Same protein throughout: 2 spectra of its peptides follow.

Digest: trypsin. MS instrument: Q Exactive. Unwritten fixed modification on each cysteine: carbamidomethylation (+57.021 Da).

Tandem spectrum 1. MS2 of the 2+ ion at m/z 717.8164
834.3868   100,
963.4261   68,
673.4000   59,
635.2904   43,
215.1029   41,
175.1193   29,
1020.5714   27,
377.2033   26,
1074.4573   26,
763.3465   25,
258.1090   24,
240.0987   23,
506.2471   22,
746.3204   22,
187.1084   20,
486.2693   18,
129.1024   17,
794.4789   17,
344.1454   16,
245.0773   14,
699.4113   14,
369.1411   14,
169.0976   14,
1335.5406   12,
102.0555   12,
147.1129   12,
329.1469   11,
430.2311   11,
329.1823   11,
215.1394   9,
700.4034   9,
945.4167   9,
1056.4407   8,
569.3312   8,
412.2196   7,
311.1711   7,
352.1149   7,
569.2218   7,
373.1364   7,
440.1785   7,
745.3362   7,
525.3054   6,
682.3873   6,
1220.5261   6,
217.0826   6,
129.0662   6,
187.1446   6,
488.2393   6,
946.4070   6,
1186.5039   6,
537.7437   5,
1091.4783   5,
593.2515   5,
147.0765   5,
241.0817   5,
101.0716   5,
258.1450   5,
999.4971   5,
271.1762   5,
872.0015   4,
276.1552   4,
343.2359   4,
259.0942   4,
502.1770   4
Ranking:
1) VDEQEAQEETEK (99%)
Fragment matches: 834.3868 [y7], 963.4261 [y8], 635.2904 [y5], 215.1029 [b2], 377.2033 [y3], 1074.4573 [y9-NH3], 763.3465 [y6], 258.1090 [internal-EQ], 240.0987 [internal-EQ-H2O], 506.2471 [y4], 746.3204 [y6-NH3], 187.1084 [a2], 129.1024 [y1-H2O], 344.1454 [b3], 245.0773 [internal-DE], 102.0555 [Imm-E], 147.1129 [y1], 329.1469 [internal-QEA], 945.4167 [y8-H2O], 373.1364 [internal-DEQ], 745.3362 [y6-H2O], 1220.5261 [y10], 217.0826 [internal-DE-CO], 488.2393 [y4-H2O], 946.4070 [y8-NH3], 1091.4783 [y9], 241.0817 [internal-EE-H2O], 101.0716 [Imm-Q], 258.1450 [y2-H2O], 276.1552 [y2], 259.0942 [internal-EE], 502.1770 [internal-DEQE]

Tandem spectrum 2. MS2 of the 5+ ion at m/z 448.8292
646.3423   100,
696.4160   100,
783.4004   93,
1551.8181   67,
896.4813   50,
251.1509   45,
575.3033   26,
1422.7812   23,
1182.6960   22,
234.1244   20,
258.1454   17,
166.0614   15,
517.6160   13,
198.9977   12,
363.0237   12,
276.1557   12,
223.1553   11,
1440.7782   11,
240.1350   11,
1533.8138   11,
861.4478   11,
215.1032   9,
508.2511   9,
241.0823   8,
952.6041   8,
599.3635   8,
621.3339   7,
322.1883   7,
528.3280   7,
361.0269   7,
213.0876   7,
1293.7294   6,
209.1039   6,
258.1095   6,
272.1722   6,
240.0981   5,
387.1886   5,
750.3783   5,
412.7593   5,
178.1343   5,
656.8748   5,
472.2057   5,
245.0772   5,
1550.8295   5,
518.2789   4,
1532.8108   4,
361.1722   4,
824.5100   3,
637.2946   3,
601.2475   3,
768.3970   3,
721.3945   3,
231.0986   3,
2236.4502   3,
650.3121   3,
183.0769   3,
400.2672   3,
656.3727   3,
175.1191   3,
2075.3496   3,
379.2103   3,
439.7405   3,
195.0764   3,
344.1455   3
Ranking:
1) VDEQEAQEETEKKPAQKPR (99%)
Fragment matches: 696.4160 [y6], 1551.8181 [y13-NH3], 1422.7812 [y12-H2O], 1182.6960 [y10], 1440.7782 [y12], 215.1032 [b2], 952.6041 [y8], 599.3635 [y5], 528.3280 [y4], 1293.7294 [y11-H2O], 272.1722 [y2], 412.7593 [y7 2+], 472.2057 [b4], 1550.8295 [y13-H2O], 824.5100 [y7], 601.2475 [b5], 400.2672 [y3], 656.3727 [y11 2+], 175.1191 [y1], 344.1455 [b3]
Probably mixed in: LHAGIEEK/2 at m/z 448.75, with 251.1509 [b2], 276.1557 [y2], 322.1883 [b3], 379.2103 [b4], 518.2789 [y4], 575.3033 [y5], 621.3339 [b6], 646.3423 [y6], 750.3783 [b7], 783.4004 [y7]

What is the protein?
Transcription termination factor Rho (rho, A0A0B7H1W5, Treponema phagedenis).

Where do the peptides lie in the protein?
VDEQEAQEETEK (41-52), VDEQEAQEETEKKPAQKPR (41-59).

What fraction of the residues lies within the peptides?
19 of 527 amino acid residues (4%).